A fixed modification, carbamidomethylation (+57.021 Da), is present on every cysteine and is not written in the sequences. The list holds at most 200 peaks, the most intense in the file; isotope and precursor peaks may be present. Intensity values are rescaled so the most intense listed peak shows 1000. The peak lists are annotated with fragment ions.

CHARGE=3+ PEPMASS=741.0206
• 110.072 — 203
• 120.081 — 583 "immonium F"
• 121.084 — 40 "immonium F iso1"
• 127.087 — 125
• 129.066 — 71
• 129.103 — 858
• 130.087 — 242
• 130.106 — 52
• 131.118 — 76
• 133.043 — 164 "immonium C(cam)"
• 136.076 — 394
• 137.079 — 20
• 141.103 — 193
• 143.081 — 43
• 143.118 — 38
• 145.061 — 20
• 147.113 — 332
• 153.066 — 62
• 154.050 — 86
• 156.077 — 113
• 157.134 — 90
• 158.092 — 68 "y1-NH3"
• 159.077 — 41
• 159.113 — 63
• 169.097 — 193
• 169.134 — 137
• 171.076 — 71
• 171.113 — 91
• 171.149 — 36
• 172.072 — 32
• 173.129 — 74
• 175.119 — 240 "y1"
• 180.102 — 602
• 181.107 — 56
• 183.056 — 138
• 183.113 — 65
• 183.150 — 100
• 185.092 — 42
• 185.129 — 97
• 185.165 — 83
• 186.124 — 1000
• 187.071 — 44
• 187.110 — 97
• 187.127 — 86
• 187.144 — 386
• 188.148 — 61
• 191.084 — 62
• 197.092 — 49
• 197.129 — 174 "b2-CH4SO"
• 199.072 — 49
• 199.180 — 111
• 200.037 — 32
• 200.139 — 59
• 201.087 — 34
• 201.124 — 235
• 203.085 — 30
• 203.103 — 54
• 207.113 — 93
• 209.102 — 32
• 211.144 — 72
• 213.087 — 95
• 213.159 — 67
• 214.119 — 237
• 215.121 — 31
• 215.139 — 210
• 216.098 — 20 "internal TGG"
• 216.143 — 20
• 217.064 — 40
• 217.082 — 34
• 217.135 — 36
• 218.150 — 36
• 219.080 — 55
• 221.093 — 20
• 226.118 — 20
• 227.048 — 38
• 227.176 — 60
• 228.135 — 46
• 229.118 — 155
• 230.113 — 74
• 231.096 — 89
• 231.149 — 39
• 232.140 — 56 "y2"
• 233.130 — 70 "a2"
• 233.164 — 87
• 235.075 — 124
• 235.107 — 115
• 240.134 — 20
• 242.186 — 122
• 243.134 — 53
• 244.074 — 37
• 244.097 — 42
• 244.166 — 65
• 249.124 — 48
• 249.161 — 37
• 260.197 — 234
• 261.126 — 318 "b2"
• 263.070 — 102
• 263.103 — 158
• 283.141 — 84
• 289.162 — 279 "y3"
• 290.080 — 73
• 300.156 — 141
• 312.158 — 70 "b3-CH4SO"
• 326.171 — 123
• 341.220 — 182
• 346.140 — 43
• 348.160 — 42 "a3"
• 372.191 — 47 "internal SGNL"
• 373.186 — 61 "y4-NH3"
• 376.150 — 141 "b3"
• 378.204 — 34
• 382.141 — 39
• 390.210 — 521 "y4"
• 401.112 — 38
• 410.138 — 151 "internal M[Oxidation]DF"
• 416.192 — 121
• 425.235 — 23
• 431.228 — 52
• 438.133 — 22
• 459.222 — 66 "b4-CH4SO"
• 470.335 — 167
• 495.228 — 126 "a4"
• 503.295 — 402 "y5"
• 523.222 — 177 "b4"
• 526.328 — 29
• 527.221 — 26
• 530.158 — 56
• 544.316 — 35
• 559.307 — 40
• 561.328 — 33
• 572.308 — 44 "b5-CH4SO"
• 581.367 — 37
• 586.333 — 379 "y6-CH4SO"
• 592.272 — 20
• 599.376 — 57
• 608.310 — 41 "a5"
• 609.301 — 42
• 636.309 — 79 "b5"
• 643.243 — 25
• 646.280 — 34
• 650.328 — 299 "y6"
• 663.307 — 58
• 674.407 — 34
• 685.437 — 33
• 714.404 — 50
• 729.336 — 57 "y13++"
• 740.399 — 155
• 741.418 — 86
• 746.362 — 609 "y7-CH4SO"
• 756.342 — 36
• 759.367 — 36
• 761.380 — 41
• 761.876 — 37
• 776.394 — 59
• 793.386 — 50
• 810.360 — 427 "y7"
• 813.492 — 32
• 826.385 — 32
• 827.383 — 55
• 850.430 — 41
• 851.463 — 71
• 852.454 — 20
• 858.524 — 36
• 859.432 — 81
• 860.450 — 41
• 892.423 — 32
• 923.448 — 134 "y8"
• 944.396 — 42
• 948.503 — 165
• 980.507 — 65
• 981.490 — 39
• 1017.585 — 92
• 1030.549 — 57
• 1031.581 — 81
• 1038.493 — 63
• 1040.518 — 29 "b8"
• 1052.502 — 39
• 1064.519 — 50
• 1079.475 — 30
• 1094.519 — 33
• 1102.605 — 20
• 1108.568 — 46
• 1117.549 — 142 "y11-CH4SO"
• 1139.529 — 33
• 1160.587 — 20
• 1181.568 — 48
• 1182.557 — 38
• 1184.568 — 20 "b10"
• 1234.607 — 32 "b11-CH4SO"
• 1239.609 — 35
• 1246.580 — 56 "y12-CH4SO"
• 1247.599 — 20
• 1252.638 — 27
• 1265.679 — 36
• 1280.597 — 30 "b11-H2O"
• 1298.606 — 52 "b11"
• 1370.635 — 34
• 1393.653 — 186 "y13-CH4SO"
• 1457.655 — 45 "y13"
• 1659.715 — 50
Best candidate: IM[Oxidation]DFIKFESGNLCM[Oxidation]ITGGR
Posterior probability: 99%
Formula: C95H153N25O30S3; Precursor mass error: +1.0 ppm; Bonds covered: 15 of 18; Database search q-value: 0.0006; Measured neutral mass: 2220.040 Da

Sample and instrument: Species listed for the study: Spodoptera frugiperda and Trichoplusia ni. Recorded for this sample: strain: Sf21; material: cells; extract: tryptic peptides, high pH reversed-phase prefractionated; method: MaxQuant Andromeda peak list, HCD FTMS. The proteins underwent trypsin digestion. Peaks come from MaxQuant's processed lists, in which most multiply charged fragments are given as 1+.